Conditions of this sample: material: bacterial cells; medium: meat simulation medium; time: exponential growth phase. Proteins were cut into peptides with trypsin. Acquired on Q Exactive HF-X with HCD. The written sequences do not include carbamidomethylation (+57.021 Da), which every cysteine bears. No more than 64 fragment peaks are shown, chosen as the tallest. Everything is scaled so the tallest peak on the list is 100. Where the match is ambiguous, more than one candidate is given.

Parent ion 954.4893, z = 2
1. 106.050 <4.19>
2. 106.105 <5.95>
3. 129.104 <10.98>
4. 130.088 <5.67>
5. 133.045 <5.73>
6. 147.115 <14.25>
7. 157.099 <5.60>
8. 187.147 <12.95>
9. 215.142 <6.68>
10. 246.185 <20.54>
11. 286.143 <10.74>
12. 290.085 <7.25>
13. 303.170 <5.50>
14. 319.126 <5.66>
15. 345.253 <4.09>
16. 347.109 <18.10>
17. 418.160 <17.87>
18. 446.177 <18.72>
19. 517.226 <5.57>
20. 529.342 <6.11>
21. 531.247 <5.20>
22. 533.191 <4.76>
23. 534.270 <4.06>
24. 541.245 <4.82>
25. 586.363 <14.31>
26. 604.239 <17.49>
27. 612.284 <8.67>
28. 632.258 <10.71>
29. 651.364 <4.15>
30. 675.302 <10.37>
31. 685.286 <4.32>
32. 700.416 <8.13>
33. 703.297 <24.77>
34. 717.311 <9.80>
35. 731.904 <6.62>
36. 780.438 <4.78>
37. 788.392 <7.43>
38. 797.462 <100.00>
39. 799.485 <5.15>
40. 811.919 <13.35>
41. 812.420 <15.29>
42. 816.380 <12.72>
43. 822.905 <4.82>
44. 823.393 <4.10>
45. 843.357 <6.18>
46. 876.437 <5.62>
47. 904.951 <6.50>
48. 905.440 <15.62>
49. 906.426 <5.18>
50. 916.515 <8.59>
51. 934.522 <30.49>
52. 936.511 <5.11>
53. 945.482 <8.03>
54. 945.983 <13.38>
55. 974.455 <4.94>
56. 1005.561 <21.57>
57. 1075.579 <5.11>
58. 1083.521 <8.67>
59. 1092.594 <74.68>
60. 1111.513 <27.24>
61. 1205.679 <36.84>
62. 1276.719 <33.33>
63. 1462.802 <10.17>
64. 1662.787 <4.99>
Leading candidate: VGECWAISAHPNGPSVVK - near certain, 99%
Mods: only the fixed ones
Theoretical neutral mass: 1906.9360 Da
Mass error: +14.7 ppm
Share of listed intensity explained: 82%
Bond coverage: 15 of 17
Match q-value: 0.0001
Source protein: Mannose-6-phosphate isomerase (manA, A0AAW9JL77)
Location: 34-51
Taxon: Carnobacterium maltaromaticum
Annotation: 129.10 a2 | 130.09 y1-NH3 | 133.05 imm. C(cam) | 147.12 y1 | 157.10 b2 | 246.19 y2 | 286.14 b3 | 290.09 int(EC) | 345.25 y3 | 347.11 int(GEC) | 418.16 int(CWA) | 446.18 b4 | 529.34 y5 | 531.25 int(CWAI) | 533.19 int(GECW) | 586.36 y6 | 632.26 b5 | 675.30 a6 | 685.29 b6-H2O | 703.30 b6 | 731.90 y14++ | 780.44 y8-NH3 | 788.39 a7 | 797.46 y8 | 811.92 y15++ | 812.42 y15++ iso1 | 816.38 b7 | 823.39 b16-NH3++ | 876.44 y16++ | 904.95 y17++ | 916.52 y9-H2O | 934.52 y9 | 945.48 precursor-H2O++ | 945.98 precursor-NH3++ | 974.46 b9 | 1005.56 y10 | 1083.52 a10 | 1092.59 y11 | 1111.51 b10 | 1205.68 y12 | 1276.72 y13 | 1462.80 y14 | 1662.79 b16